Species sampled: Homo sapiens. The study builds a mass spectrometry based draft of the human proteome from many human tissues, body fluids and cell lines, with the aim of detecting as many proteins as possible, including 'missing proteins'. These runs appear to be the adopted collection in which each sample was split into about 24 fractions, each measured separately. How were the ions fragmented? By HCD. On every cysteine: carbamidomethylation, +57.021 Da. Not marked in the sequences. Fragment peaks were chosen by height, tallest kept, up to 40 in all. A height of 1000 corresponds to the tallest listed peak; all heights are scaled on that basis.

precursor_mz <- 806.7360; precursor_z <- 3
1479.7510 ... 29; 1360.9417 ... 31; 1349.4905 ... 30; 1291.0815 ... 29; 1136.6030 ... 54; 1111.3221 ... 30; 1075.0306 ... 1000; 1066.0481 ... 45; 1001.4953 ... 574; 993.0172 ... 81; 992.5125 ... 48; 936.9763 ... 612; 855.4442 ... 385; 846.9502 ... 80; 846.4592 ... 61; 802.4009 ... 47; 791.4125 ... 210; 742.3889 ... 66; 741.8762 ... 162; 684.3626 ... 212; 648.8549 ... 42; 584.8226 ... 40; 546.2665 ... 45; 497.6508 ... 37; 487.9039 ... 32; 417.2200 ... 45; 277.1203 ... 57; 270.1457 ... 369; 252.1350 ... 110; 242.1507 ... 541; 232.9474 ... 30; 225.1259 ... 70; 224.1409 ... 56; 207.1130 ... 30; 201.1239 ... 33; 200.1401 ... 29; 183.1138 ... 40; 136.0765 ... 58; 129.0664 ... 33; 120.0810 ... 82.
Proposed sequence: [Acetyl]-NIFEYQVDAQPLRPCELQR
Confidence: firm
PTMs: acetylation on the N-terminus
Chemical formula: C106H164N30O33S
Monoisotopic mass: 2417.1798 Da
Mass error: +2.6 ppm
From protein: Thyroglobulin (TG, P01266)
Protein positions: 20-38
Neutral mass: 2417.186 Da
Order taken from the database: N1-I2, P11-R13, P14-R19
Identified fragments: 120.0810 is immonium F, 129.0664 is a1, 136.0765 is immonium Y, 242.1507 is a2, 252.1350 is b2-H2O, 270.1457 is b2, 277.1203 is int FE, 417.2200 is b3, 546.2665 is b4, 584.8226 is y9++, 648.8549 is y10++, 684.3626 is y11++, 741.8762 is y12++, 791.4125 is y13++, 802.4009 is y6, 855.4442 is y14++, 936.9763 is y15++, 1001.4953 is y16++, 1075.0306 is y17++